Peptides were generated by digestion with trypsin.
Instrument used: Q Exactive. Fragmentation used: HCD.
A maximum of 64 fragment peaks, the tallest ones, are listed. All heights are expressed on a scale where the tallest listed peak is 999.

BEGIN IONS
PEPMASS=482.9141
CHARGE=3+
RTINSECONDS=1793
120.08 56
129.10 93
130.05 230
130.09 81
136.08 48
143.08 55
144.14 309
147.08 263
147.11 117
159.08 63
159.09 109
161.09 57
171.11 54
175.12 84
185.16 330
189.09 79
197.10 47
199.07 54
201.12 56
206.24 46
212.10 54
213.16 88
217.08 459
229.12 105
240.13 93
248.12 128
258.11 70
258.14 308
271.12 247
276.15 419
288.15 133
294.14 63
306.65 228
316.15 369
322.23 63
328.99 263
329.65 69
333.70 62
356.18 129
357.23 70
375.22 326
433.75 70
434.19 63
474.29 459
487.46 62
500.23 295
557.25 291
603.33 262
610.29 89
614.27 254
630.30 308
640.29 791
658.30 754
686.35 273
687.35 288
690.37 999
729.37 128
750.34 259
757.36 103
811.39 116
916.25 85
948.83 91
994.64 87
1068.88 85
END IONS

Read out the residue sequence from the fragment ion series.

The neutral mass of the precursor (m/z 482.9141, 3+) is 1445.720 Da.

y series, C-terminal residue first, counted from water plus a proton (19.018):
y1 147.11: +128.09 = K
y2 276.15: +129.04 = E
y3 375.22: +99.07 = V
y4 474.29: +99.07 = V
y5 603.33: +129.04 = E
y6 690.37: +87.04 = S
Step from the final y ion to the whole peptide (MH+): 756.36 = an unread stretch

Beginning at a proton (1.007), read the b ions from the N-terminus:
b2 288.15: +287.14 = a mass that would fit M + R, or T + W
b4 500.23: +212.08 = a mass that would fit D + P
b5 557.25: +57.02 = G
b6 658.30: +101.05 = T
b7 757.36: +99.06 = V

Sequence with mass gaps: <287.14><212.08>GTVSEVVEK.

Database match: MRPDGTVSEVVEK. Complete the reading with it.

287.14 Da is MR, whose residues add up to 287.142.
212.08 Da is PD, whose residues add up to 212.080.
Its calculated mass is 1445.718 Da, and the precursor gives 1445.720.

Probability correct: 0.99
Assignments: 129.10 -> y1-H2O, 130.09 -> y1-NH3, 147.11 -> y1, 159.08 -> int GT, 189.09 -> int SE-CO, 199.07 -> int SE-H2O, 201.12 -> int TV, 217.08 -> int SE, 229.12 -> int EV, 258.14 -> y2-H2O, 271.12 -> b2-NH3, 276.15 -> y2, 288.15 -> b2, 316.15 -> int VSE, 329.65 -> b6++, 375.22 -> y3, 474.29 -> y4, 500.23 -> b4, 557.25 -> b5, 603.33 -> y5, 630.30 -> a6, 640.29 -> b6-H2O, 658.30 -> b6, 690.37 -> y6, 729.37 -> a7, 757.36 -> b7